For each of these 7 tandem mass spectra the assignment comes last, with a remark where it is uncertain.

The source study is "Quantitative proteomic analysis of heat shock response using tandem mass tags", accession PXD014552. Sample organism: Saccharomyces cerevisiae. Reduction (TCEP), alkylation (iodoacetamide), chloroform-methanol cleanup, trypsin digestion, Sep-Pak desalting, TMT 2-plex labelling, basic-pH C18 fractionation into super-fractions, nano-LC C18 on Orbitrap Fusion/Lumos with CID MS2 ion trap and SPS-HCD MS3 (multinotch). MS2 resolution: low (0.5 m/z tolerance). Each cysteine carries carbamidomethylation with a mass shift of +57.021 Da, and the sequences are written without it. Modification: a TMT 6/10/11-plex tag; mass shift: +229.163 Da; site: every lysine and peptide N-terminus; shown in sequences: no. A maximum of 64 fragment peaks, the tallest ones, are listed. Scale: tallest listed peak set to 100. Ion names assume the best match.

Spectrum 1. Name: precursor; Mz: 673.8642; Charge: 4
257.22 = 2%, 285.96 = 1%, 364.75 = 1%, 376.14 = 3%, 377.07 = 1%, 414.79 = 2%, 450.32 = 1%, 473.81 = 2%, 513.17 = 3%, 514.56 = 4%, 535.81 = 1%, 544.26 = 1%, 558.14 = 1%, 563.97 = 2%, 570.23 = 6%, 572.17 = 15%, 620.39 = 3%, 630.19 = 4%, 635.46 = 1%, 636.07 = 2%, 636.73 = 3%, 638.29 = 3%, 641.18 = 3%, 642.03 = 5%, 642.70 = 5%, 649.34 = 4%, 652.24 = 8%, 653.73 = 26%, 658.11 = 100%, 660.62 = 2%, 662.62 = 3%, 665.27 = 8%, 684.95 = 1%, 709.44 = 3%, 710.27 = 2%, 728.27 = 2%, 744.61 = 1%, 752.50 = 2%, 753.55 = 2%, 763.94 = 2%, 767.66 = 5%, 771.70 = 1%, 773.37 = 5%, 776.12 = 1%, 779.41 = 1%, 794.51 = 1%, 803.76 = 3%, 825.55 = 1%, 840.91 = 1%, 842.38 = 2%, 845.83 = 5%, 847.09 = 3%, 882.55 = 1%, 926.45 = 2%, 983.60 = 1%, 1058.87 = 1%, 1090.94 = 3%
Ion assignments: y1 at 376.14 | y1 M+1 at 377.07 | y2 at 513.17 | y3 at 570.23 | b6²⁺ at 572.17 | y11²⁺ at 638.29 | y4 at 641.18 | b8²⁺ at 709.44 | y5 at 728.27
Putative peptide: KQLAQDQM[+15.9949]STTGSNSAGHK
Assignment confidence: almost certain, 99%
Share of listed intensity explained: 14%
Order taken from the database: K1-D6, Q7-M8, S9-N14

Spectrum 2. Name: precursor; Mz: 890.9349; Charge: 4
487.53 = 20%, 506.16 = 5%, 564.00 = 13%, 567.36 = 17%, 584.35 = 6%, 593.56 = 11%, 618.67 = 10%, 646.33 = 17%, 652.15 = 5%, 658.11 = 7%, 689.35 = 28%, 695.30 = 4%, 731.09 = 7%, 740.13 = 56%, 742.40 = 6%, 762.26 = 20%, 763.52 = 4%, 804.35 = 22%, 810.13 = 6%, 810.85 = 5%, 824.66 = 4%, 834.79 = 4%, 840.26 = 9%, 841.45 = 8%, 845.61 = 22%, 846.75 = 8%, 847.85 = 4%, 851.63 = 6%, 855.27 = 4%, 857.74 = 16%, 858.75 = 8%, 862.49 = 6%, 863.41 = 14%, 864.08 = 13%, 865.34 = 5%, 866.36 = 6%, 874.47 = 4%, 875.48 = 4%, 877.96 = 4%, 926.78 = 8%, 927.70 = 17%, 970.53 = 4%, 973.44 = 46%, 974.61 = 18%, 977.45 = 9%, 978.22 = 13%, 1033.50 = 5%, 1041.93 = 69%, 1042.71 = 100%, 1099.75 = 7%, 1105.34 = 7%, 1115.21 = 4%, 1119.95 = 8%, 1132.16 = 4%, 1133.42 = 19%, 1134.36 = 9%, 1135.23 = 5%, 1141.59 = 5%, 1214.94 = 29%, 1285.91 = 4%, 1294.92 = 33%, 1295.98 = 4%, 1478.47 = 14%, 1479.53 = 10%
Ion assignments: y9²⁺ at 567.36 | b9²⁺ at 593.56 | y12²⁺ at 740.13 | b5 at 742.40 | y6 at 762.26 | y13²⁺ at 804.35 | b11²⁺ at 845.61 | b7 at 970.53 | y8 at 973.44 | y8 M+1 at 974.61 | b13²⁺ at 977.45 | b14²⁺ at 1041.93 | y9 at 1133.42 | y9 M+1 at 1134.36 | b17²⁺ at 1214.94 | b18²⁺ at 1294.92 | y12 at 1478.47 | y12 M+1 at 1479.53
Putative peptide: AIVDNVEQSFKYTEPTFCPNPSCENR
Assignment confidence: almost certain, 99%
Share of listed intensity explained: 48%
Order taken from the database: A1-N5, V6-E7, Q8-S9, F10-K11, Y12-T13, P15-F17, P19-N20, P21-R26

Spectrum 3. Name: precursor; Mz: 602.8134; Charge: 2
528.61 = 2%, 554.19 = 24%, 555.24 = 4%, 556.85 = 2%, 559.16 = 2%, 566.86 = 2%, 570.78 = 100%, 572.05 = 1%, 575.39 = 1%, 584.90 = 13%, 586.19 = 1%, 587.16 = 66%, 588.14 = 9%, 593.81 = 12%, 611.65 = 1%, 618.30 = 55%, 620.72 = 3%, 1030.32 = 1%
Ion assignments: none made
Putative peptide: unknown

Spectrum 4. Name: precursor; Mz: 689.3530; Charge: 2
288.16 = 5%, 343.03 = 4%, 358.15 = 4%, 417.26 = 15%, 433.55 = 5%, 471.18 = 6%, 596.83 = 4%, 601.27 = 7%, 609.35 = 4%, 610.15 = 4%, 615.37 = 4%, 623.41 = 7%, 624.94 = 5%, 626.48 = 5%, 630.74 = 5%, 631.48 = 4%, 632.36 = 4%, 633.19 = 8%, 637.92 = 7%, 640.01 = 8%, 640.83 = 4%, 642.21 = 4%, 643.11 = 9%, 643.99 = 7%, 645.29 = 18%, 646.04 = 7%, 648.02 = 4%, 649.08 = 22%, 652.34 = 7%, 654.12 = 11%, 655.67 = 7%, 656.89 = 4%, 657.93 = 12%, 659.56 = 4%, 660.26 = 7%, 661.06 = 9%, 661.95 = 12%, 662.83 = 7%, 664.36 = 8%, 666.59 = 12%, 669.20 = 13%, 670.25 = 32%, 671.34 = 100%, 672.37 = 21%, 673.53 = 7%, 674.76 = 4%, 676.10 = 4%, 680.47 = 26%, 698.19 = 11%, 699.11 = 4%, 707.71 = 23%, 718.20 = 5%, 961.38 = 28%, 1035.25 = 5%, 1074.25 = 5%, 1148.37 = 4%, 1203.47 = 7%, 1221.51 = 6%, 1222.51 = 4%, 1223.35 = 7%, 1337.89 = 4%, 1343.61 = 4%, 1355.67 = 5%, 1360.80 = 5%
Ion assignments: none made
Putative peptide: unidentified

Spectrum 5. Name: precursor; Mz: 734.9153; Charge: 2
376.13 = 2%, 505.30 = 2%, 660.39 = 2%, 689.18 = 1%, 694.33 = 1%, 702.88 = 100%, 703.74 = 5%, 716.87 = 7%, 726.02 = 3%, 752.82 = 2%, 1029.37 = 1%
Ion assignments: none made
Putative peptide: unassigned

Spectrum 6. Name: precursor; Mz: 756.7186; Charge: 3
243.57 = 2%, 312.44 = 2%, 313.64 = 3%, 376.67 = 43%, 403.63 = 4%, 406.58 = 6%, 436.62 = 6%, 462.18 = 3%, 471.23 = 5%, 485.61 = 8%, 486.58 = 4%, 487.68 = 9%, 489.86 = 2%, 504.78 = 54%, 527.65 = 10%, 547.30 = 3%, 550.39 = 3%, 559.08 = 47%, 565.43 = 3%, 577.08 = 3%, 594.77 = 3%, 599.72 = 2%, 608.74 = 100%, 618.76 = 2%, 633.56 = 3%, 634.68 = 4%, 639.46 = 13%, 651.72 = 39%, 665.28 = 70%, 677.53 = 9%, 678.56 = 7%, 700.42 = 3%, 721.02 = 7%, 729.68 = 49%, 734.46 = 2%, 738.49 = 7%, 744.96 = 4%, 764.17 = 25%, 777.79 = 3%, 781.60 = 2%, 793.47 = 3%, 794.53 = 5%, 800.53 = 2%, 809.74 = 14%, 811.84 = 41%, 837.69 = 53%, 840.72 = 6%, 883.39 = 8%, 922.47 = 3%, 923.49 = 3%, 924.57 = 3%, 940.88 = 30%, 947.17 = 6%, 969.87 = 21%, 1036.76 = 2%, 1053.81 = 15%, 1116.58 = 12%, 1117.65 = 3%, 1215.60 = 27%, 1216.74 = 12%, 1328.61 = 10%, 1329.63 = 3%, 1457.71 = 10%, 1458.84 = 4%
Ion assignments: y1 at 376.67 | y4²⁺ at 406.58 | y5²⁺ at 471.23 | y2-NH3 at 487.68 | y2 at 504.78 | y6²⁺ at 527.65 | b7²⁺ at 559.08 | y7²⁺ at 577.08 | b8-H2O²⁺ at 599.72 | b8²⁺ at 608.74 | y3-H2O at 633.56 | y3-NH3 at 634.68 | y3 at 651.72 | b9²⁺ at 665.28 | b4 at 677.53 | b10²⁺ at 729.68 | b11²⁺ at 809.74 | y4 at 811.84 | b5 at 840.72 | b12²⁺ at 883.39 | y5 at 940.88 | b13²⁺ at 947.17 | b6 at 969.87 | y6 at 1053.81 | b7 at 1116.58 | b7 M+1 at 1117.65 | b8 at 1215.60 | b8 M+1 at 1216.74 | b10 at 1457.71 | b10 M+1 at 1458.84
Putative peptide: CSTVYEFVLECFQK
Assignment confidence: almost certain, 99%
Share of listed intensity explained: 76%
Order taken from the database: C1-V4

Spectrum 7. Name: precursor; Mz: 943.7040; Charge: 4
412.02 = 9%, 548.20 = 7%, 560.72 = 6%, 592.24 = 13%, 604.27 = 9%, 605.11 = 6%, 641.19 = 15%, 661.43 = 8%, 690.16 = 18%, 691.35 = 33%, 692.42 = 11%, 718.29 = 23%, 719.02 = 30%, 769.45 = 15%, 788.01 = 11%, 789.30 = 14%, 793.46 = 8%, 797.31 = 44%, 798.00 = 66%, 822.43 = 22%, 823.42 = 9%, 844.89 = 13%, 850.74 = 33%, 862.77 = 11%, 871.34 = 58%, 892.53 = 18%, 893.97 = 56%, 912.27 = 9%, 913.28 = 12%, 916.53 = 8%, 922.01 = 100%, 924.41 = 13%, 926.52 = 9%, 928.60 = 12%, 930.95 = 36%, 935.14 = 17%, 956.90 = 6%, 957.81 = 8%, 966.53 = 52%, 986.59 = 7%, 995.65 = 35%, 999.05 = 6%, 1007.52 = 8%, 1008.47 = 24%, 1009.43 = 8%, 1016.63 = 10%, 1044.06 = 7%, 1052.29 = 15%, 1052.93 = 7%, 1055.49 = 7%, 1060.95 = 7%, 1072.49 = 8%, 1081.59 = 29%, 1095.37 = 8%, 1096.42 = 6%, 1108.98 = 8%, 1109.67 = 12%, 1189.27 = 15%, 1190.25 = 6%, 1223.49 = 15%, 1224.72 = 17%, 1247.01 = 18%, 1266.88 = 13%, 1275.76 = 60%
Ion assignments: b8²⁺ at 548.20 | y6²⁺ at 560.72 | y3 or b3 at 592.24 | y8²⁺ at 661.43 | b4 at 691.35 | b4 M+1 at 692.42 | y12²⁺ at 797.31 | b5 at 822.43 | b5 M+1 at 823.42 | y20³⁺ at 850.74 | b14²⁺ at 892.53 | b15-H2O²⁺ at 956.90 | b16-H2O²⁺ at 1007.52 | b7 at 1008.47 | b7 M+1 at 1009.43 | b16²⁺ at 1016.63 | y16²⁺ at 1052.29 | y26³⁺ at 1060.95 | b8 at 1095.37 | b8 M+1 at 1096.42 | y17²⁺ at 1108.98 | y18²⁺ at 1189.27 | b9 at 1223.49 | y19²⁺ at 1247.01
Putative peptide: TFNVMADSQGDCNNFTFGTGGNSGNKTDK
Assignment confidence: almost certain, 99%
Share of listed intensity explained: 29%
Order taken from the database: T1-N3, A6-D7, F15-T16, G18-G21, N22-S23, G24-K29